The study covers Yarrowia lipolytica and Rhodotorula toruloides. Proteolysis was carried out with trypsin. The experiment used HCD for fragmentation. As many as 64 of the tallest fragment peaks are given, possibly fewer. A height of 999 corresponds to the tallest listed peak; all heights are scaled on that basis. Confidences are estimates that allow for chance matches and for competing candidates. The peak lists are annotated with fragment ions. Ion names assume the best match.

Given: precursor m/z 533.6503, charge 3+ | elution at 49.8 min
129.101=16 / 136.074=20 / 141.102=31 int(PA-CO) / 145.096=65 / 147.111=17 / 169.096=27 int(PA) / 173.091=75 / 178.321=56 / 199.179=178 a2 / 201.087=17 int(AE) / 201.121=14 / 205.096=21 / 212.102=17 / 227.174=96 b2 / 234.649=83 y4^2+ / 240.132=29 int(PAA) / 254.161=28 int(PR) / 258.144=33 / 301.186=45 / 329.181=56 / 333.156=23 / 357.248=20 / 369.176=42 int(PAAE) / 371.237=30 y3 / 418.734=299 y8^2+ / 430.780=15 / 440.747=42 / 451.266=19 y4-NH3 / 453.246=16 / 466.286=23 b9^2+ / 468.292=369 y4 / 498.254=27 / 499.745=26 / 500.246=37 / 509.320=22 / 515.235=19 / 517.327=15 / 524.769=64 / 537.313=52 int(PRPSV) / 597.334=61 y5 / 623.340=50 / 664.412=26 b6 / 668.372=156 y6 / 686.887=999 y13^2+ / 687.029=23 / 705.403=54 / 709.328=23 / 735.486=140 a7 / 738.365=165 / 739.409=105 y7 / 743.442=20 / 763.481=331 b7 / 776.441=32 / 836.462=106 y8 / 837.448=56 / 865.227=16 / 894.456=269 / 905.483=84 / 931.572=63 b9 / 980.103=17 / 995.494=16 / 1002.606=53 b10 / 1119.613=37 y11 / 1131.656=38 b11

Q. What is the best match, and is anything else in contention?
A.
* ILPRPSVPAAEPPVR (99%)
Probably mixed in: ATGVDFDTLK [z=2] - y1 147.11, b2 173.09, b4 329.18, y5 623.34, y6 738.37, y8 894.46